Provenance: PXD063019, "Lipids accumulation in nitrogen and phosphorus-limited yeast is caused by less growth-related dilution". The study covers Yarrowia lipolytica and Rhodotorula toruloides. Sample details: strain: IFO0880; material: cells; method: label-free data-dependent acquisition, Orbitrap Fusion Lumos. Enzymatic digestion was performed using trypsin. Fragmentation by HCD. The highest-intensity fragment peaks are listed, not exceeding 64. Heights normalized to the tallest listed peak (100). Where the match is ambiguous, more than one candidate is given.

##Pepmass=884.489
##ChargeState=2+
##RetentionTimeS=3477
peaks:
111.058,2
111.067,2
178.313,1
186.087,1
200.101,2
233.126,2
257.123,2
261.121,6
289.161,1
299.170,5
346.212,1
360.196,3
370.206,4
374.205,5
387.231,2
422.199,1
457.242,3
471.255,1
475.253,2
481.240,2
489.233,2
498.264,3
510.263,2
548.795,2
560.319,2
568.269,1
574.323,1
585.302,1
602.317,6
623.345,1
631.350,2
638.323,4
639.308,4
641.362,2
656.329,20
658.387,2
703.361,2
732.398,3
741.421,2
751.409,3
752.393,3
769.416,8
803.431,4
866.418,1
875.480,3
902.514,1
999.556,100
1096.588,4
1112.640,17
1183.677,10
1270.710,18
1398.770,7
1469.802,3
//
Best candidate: LGQAQSAIPVATASIAGGR - firm
Monoisotopic mass: 1766.9639 Da | Matched intensity: 82% | Measured neutral mass: 1766.963 Da | Residues the ladder does not order: L1-Q3, S14-I15, G17-R19
Ions assigned: {"186.087": "int GQ", "200.101": "int QA", "257.123": "int GQA", "289.161": "y3", "299.170": "b3", "360.196": "y4", "370.206": "b4", "481.240": "b5-17", "498.264": "b5", "560.319": "y6", "568.269": "b6-17", "585.302": "b6", "631.350": "y7", "638.323": "b7-18", "639.308": "b7-17", "656.329": "b7", "732.398": "y8", "741.421": "a8", "751.409": "b8-18", "752.393": "b8-17", "769.416": "b8", "803.431": "y9", "875.480": "precursor-18^2", "902.514": "y10", "999.556": "y11", "1112.640": "y12", "1183.677": "y13", "1270.710": "y14", "1398.770": "y15", "1469.802": "y16"}